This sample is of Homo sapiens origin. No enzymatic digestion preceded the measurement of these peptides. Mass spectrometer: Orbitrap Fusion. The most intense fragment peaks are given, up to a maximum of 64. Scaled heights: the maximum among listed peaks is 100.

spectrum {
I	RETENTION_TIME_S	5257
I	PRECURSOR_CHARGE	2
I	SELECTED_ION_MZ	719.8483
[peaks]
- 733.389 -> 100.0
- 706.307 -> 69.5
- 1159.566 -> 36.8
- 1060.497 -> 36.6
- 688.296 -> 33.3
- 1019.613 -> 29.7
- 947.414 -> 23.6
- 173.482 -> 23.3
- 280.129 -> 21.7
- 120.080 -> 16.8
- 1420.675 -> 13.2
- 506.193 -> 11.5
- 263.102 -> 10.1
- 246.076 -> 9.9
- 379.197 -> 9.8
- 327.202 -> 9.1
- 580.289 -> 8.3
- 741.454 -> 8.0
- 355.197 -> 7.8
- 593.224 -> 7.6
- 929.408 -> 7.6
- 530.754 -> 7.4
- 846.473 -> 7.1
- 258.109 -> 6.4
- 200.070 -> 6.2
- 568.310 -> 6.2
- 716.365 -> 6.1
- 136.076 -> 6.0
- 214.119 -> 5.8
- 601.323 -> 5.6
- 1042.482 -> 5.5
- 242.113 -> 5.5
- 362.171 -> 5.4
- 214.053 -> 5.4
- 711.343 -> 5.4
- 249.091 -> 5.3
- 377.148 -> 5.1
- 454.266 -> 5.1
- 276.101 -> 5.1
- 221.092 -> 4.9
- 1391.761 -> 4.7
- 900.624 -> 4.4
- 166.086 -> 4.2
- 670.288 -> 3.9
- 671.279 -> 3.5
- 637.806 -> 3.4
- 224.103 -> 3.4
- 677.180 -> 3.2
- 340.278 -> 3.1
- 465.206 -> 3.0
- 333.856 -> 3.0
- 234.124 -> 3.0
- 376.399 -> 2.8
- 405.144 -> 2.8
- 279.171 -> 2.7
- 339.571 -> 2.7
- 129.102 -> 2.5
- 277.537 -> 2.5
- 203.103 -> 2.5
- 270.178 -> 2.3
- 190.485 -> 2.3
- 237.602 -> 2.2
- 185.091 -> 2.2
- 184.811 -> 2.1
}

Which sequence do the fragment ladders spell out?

The precursor m/z of 719.8483 at charge 2+ translates to a neutral mass of 1437.682 Da.

y series | from C-terminus | start H2O + H+ (19.018):
y1 166.086: +147.068 = F
y2 280.129: +114.043 = N
y3 379.197: +99.068 = V
y(n) 733.389: +354.192 = an open gap
y(n) 846.473: +113.084 = L/I
Gap from the last y ion to MH+: 592.22 = an open gap

b ladder as read from the N-terminus, with a proton (1.007) as the base:
b2 249.091: +248.084 = tentatively M(+15.99) + T, order unknown
b3 377.148: +128.057 = Q
b4 506.193: +129.045 = E
b5 593.224: +87.031 = S
b6 706.307: +113.083 = L/I
b(n) 947.414: +241.107 = an open gap
b(n) 1060.497: +113.083 = L/I
b(n) 1159.566: +99.069 = V
What remains between the final b ion and the whole peptide (MH+, less water)? 261.11 = tentatively F + N, order unknown

Partial sequence: [gap 248.084]QESL[gap 241.107]LVNF. Read L as L or I.

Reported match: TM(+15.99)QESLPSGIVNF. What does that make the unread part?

TM(+15.99) weighs 248.083, for the gap of 248.084.
PSG weighs 241.106, for the gap of 241.107.
The whole peptide comes to 1437.681 Da, against 1437.682 measured.

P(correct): 0.99
Matched peaks: 120.080 is immonium F, 166.086 is y1, 185.091 is b2-CH4SO, 214.119 is int. VN, 221.092 is a2, 224.103 is int. PSG-H2O, 242.113 is int. PSG, 249.091 is b2, 258.109 is int. QE, 263.102 is y2-NH3, 276.101 is int. M(+15.99)Q, 280.129 is y2, 327.202 is int. IVN, 355.197 is int. LPSG, 362.171 is y3-NH3, 377.148 is b3, 379.197 is y3, 405.144 is int. M(+15.99)QE, 454.266 is int. PSGIV, 506.193 is b4, 568.310 is int. PSGIVN, 593.224 is b5, 688.296 is b6-H2O, 706.307 is b6, 716.365 is y7-NH3, 733.389 is y7, 846.473 is y8, 929.408 is b9-H2O, 947.414 is b9, 1042.482 is b10-H2O, 1060.497 is b10, 1159.566 is b11